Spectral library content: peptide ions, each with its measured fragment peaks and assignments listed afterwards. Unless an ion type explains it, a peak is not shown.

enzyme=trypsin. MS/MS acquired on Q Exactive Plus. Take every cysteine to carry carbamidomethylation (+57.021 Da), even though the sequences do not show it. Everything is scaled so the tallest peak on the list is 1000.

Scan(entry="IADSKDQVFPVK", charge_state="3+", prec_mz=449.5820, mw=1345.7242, data=[(120.0808,548,"imm. F"),(129.1022,1000,"y1-H2O"),(130.0863,418,"y1-NH3"),(147.1126,787,"y1"),(157.1336,419,"a2"),(169.1333,412,"internal-PV-CO"),(185.1286,185,"b2"),(197.1283,363,"internal-PV"),(216.1335,164,"internal-SK"),(246.1813,153,"y2"),(343.1624,65,"internal-DQV"),(343.2328,707,"y3"),(524.2945,159,"y9++"),(617.3281,73,"y11++"),(832.4540,378,"y7")])
Certainty: 99%

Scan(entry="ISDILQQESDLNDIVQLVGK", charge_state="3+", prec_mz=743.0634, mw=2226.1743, data=[(201.1226,644,"b2"),(204.1334,654,"y2"),(227.1743,137,"internal-IL"),(228.1346,352,"internal-LN"),(229.1187,119,"internal-DI"),(230.0774,102,"internal-ND"),(242.1485,151,"internal-LQ"),(258.1075,126,"internal-QE"),(298.1396,332,"b3-H2O"),(303.2025,311,"y3"),(316.1490,767,"b3"),(341.2170,374,"internal-IVQ"),(343.1606,157,"internal-DLN"),(401.2394,184,"a4"),(416.2858,132,"y4"),(429.2337,398,"b4"),(542.3171,113,"b5"),(544.3470,172,"y5"),(643.4099,1000,"y6"),(670.3748,359,"b6"),(756.4983,160,"y7"),(798.4287,143,"b7"),(871.5208,152,"y8"),(985.5648,191,"y9")])
Certainty: 99%

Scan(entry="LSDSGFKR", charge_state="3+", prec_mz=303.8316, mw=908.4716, data=[(84.0813,76,"imm. K-NH3"),(86.0969,1000,"imm. L/I"),(88.0399,13,"imm. D"),(120.0808,106,"imm. F"),(145.0604,19,"internal-SG"),(173.1284,19,"a2"),(175.0710,190,"internal-SD-CO"),(175.1189,137,"y1"),(203.0660,177,"internal-SD"),(254.1548,34,"y4++"),(288.6658,19,"y5-H2O++"),(297.6711,166,"y5++"),(346.1795,17,"y6-H2O++"),(355.1853,52,"y6++"),(389.6938,43,"y7-H2O++"),(398.7001,58,"y7++"),(450.2815,79,"y3"),(490.2772,11,"y4-NH3"),(507.3030,199,"y4"),(576.3253,11,"y5-H2O"),(577.3098,17,"y5-NH3"),(594.3345,304,"y5"),(709.3616,52,"y6")])
Certainty: 99%